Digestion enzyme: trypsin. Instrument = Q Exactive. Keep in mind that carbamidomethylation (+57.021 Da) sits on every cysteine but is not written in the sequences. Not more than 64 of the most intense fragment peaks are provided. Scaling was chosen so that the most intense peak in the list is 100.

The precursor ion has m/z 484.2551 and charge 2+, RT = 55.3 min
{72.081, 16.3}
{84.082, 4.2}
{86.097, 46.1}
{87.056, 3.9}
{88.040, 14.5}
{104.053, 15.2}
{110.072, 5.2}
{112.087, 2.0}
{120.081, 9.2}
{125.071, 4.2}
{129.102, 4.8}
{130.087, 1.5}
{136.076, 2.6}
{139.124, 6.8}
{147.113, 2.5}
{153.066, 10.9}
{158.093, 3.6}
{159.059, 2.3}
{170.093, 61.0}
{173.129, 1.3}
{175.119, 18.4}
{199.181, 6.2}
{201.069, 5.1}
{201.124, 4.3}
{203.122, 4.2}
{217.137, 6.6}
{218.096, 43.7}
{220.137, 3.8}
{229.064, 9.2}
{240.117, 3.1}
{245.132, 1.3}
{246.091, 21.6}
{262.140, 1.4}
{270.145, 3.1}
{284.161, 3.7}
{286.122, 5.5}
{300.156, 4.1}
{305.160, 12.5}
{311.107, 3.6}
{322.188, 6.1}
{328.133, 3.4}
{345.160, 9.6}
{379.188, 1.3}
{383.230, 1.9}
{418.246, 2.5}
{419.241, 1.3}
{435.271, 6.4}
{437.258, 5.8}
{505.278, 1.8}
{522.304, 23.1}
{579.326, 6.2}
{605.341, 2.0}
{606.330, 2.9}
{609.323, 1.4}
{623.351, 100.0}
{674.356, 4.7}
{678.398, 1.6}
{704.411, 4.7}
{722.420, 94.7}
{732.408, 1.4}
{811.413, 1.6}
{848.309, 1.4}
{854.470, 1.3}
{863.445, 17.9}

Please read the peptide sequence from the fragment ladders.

Converting the precursor at m/z 484.2551 (2+) to neutral mass gives 966.496 Da.

y ladder, starting at 19.018 for water plus a proton, read from the C-terminus:
y1 175.119: +156.101 = R
y2 322.188: +147.069 = F
y3 435.271: +113.083 = L/I
y4 522.304: +87.033 = S
y5 623.351: +101.047 = T
y6 722.420: +99.069 = V
Step from the final y ion to the whole peptide (MH+): 245.08 = possibly M + N (order not shown)

Stepping through the b ions from the N-terminus, beginning from a proton (1.007):
b2 246.091: +245.084 = possibly M + N (order not shown)
b3 345.160: +99.069 = V

That gives (245.084 Da)VTSLFR; these steps do not settle the rest. Any L could be I.

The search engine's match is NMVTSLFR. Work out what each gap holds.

NM weighs 245.083, for the gap of 245.084.
Whole peptide: calculated 966.496 Da, measured 966.496.

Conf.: near certain
Annotated peaks: y1 = 175.119 | y2 = 322.188 | y3 = 435.271 | y4 = 522.304 | y5 = 623.351 | y6 = 722.420 | b2 = 246.091 | b3 = 345.160 | y1-NH3 = 158.093 | y2-NH3 = 305.160 | y3-NH3 = 418.246 | y4-NH3 = 505.278 | y5-H2O = 605.341 | y5-NH3 = 606.330 | y6-H2O = 704.411 | b2-NH3 = 229.064 | b3-NH3 = 328.133 | a1 = 87.056 | a2 = 218.096 | internal VT-CO = 173.129 | internal VT = 201.124 | V immonium = 72.081 | L/I immonium = 86.097 | M immonium = 104.053 | R-NH3 immonium = 112.087 | F immonium = 120.081